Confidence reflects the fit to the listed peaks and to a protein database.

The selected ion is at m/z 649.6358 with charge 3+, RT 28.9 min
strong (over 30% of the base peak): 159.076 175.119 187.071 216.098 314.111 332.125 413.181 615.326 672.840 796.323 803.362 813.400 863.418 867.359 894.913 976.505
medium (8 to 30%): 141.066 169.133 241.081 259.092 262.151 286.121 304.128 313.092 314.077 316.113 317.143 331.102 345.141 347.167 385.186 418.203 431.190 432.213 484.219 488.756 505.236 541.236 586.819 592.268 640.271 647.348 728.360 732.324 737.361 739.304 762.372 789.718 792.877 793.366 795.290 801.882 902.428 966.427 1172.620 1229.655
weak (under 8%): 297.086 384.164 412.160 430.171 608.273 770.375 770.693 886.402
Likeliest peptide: SAGEEEDGPVLTDEQKSR, 99%
PTMs: none
Formula: C78H127N23O35
Precursor mass error: -0.5 ppm
Share of listed intensity explained: 51%
Backbone bonds with an ion: 13 of 17
Protein: ADP-ribosylation factor-like protein 6-interacting protein 4 (ARL6IP4, Q66PJ3)
Order not fixed by the main ion series: S1-A2, P9-V10, E14-K16
Peaks accounted for: b(2) (159.076); y(7) (863.418); y(11)^2+ (615.326); GE internal (187.071); y(8) (976.505); y(16)^2+ (894.913); y(1) (175.119); b(3) (216.098); y(12)^2+ (672.840); y(14)^2+ (801.882); y(10)^2+ (586.819); y(13)^2+ (737.361); y(6) (762.372); y(8)^2+ (488.756); y(5) (647.348); GEE internal (316.113); y(13)-18^2+ (728.360); y(14)-18^2+ (792.877); y(11) (1229.655); b(2)-18 (141.066); y(2) (262.151); y(10) (1172.620); EE-18 internal (241.081); y(7)^2+ (432.213); y(14)-17^2+ (793.366); b(4) (345.141); EE internal (259.092); a(4) (317.143); y(16)-17^2+ (886.402)

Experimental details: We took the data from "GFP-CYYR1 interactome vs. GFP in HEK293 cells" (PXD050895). Species of origin: Homo sapiens. Experimental condition: strain: HEK293; material: cell lysate; extract: GFP-Trap affinity pull-down. Protease used: trypsin. Measured on Q Exactive HF-X (HCD).